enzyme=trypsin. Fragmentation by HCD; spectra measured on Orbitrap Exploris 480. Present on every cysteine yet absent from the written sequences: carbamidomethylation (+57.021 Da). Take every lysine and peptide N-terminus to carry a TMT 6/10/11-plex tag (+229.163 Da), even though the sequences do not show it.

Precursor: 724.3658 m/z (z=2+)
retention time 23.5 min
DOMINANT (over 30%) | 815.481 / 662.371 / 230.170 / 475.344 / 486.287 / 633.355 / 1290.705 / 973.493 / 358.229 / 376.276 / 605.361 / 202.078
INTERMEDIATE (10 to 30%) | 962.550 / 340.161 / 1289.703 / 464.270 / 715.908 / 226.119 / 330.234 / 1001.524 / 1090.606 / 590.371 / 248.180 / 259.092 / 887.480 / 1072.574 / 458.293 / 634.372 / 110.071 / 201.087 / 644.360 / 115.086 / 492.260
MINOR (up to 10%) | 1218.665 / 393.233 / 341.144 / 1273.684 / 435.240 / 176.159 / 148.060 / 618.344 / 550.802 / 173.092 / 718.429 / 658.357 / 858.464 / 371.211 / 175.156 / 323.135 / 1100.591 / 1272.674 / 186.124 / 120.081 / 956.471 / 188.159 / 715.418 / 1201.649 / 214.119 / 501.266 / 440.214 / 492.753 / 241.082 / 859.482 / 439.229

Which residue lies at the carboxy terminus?
Residue: glutamate (E).

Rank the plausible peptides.
YAPTPQNVAEE
How sure: 99%
Close rivals: none close

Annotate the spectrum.
y1 = 148.060; whole tag = 230.170; y2-H2O = 259.092; b1 = 393.233; b2 = 464.270; a4 = 634.372; b4-H2O = 644.360; b4 = 662.371; a6 = 859.482; b6 = 887.480; b7 = 1001.524; b8 = 1100.591

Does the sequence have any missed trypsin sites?
Count: 0.

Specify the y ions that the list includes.
y1.